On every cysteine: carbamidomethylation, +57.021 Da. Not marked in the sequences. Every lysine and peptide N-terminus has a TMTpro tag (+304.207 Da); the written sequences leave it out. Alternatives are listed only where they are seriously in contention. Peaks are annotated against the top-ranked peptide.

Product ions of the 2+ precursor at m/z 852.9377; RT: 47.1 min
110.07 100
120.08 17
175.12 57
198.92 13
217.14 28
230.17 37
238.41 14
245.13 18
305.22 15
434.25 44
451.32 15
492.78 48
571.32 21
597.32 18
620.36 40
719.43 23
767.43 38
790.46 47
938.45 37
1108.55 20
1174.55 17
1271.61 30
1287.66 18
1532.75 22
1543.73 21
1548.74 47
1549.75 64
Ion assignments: 120.08: imm F, 175.12: y1, 305.22: whole tag, 434.25: b1, 597.32: b2, 767.43: b4, 938.45: y8, 1108.55: y10
Interpretation: EYGLPFMETSAR
P(correct): 90%
Monoisotopic mass: 1703.8513 Da
Error: +5.6 ppm
Matched intensity: 28%
Backbone bonds with an ion: 4 of 11
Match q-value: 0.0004
Measured neutral mass: 1703.861 Da

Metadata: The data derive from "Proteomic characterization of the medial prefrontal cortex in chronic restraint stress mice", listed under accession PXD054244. Sampled organism(s): Mus musculus. The sample: material: medial prefrontal cortex. For digestion, trypsin was used. These spectra were measured on Orbitrap Fusion Lumos.